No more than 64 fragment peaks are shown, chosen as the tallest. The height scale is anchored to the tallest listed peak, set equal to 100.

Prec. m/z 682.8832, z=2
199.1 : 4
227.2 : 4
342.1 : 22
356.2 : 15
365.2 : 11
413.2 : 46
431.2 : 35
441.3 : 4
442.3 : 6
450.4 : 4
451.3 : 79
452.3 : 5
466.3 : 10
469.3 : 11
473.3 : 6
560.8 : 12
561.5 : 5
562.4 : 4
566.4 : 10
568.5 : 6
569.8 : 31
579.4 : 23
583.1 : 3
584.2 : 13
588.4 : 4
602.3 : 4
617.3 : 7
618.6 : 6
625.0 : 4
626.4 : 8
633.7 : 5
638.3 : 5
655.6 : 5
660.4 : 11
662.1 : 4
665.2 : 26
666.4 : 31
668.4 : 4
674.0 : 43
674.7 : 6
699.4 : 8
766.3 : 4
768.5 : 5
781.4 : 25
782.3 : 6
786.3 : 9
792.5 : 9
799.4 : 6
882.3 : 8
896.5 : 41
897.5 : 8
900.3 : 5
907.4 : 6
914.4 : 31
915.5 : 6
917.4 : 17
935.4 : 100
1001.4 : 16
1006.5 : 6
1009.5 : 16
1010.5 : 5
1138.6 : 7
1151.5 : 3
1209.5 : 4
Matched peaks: a2 = 199.1 | b2 = 227.2 | b3 = 356.2 | a4 = 441.3 | y1 = 451.3 | y1 13C = 452.3 | b4 = 469.3 | y7-H2O 2+ = 560.8 | b5-H2O = 566.4 | y7 2+ = 569.8 | y2 = 579.4 | b5 = 584.2 | y8 2+ = 626.4 | y3 = 666.4 | precursor-H2O 2+ = 674.0 | b6 = 699.4 | b7-H2O = 768.5 | y4 = 781.4 | y4 13C = 782.3 | b7 = 786.3 | y5 = 896.5 | y5 13C = 897.5 | b8 = 914.4 | b8 13C = 915.5 | y6 = 1009.5 | y6 13C = 1010.5 | y7 = 1138.6
ID: LIELDDSQK[TMTpro] [0.99]
Modifications: a TMTpro tag on K9 | Formula: C53[13C]7H102N12[15N]2O21 | Monoisotopic mass: 1363.7520 Da | Precursor mass error: -0.1 ppm

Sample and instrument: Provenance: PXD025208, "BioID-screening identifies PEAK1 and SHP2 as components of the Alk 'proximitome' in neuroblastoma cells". organism=Homo sapiens. Recorded for this sample: strain: neuroblastoma cell line expressing inducible ALK-BirA*; material: cells; extract: streptavidin pull-down of biotinylated proteins. enzyme=trypsin. Fragmentation was carried out by CID, with Orbitrap Fusion Lumos as the instrument. Low-resolution MS/MS; allow 0.5 m/z on fragment masses.